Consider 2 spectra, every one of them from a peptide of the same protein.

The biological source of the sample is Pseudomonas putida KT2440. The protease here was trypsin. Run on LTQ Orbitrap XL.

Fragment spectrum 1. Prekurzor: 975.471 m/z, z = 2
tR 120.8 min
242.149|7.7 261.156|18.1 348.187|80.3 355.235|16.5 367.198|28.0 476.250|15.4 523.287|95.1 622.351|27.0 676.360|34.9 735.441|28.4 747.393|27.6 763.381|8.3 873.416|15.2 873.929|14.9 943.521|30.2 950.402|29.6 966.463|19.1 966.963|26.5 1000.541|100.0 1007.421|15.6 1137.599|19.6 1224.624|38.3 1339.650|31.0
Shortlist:
- GFGYSVDSHGPVASLQSGGK	0.99
Fragment assignments: int(LQ) = 242.149, y3 = 261.156, y4 = 348.187, y5 = 476.250, y7 = 676.360, y8 = 747.393, y16++ = 763.381, y18++ = 873.416, y10 = 943.521, b9 = 950.402, precursor-H2O++ = 966.463, precursor-NH3++ = 966.963, y11 = 1000.541, b10 = 1007.421, y12 = 1137.599, y13 = 1224.624, y14 = 1339.650

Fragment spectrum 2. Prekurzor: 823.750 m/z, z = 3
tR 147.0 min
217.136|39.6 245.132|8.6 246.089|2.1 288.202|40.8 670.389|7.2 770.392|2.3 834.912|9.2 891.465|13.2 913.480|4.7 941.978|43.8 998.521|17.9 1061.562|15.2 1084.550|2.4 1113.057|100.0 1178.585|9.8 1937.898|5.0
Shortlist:
- LMGGDITLENQREVGGEPVADLR	0.99
Fragment assignments: a2 = 217.136, b2 = 245.132, int(MGG) = 246.089, y2 = 288.202, y6 = 670.389, y14++ = 770.392, y15++ = 834.912, y16++ = 891.465, y9 = 913.480, y17++ = 941.978, y18++ = 998.521, y20++ = 1084.550, y21++ = 1113.057, y22++ = 1178.585

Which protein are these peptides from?
3-phosphoshikimate 1-carboxyvinyltransferase (aroA, Q88M05).

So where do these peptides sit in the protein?
GFGYSVDSHGPVASLQSGGK (514-533), LMGGDITLENQREVGGEPVADLR (583-605).

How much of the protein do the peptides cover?
A total of 43 of 746 residues (6%).